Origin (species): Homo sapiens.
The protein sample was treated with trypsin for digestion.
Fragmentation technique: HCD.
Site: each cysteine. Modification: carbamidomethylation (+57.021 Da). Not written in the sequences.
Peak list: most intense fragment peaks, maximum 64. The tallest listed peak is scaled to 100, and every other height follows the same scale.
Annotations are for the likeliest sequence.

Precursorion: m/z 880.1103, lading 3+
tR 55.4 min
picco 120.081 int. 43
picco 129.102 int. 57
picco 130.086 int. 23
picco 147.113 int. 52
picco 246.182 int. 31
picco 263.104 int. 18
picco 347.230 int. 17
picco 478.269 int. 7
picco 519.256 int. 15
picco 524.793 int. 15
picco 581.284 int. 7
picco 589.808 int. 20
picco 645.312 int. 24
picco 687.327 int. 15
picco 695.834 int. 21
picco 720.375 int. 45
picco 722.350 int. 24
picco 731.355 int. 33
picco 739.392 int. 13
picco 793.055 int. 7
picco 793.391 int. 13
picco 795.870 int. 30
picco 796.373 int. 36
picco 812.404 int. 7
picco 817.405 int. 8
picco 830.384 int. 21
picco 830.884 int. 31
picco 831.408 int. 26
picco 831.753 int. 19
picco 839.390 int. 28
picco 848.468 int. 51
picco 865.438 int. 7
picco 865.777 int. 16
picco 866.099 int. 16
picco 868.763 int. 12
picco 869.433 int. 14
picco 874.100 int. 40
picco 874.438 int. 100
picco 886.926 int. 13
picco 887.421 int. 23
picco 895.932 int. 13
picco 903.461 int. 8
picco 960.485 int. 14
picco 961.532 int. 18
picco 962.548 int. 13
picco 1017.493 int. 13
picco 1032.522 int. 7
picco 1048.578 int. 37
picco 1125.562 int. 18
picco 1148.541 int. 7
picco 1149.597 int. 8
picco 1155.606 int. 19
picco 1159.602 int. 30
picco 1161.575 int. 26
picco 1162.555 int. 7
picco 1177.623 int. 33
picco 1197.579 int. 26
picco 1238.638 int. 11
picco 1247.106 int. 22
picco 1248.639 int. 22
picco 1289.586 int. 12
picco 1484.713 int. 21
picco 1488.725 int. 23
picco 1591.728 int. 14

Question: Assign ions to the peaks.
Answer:
147.113  y1
246.182  y2
347.230  y3
478.269  y4
720.375  y6
848.468  y7
961.532  y8
1048.578  y9
524.793  y9^2
1177.623  y10
1248.639  y11
739.392  y13^2
519.256  b5
903.461  b8
1032.522  b9
1161.575  b10
581.284  b10^2
645.312  b11^2
695.834  b12^2
731.355  b13^2
795.870  b14^2
839.390  b15^2
895.932  b16^2
129.102  y1-H2O
130.086  y1-NH3
1159.602  y10-H2O
687.327  b12-NH3^2
722.350  b13-H2O^2
830.384  b15-H2O^2
830.884  b15-NH3^2
886.926  b16-H2O^2
887.421  b16-NH3^2
874.100  p-H2O^3
874.438  p-NH3^3
120.081  F immonium
796.373  b14^2 13C

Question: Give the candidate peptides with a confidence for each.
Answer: FGGKELRDEEQTAESIKNQMTVK
Chance of being right: 99%
Alternative assignments: nothing close

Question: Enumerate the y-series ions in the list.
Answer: y1, y2, y3, y4, y6, y7, y8, y9, y10, y11 and y13.

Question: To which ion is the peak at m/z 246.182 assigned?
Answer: The ion observed at m/z 246.182 is y2. It represents the last 2 residues (VK), charge 1+.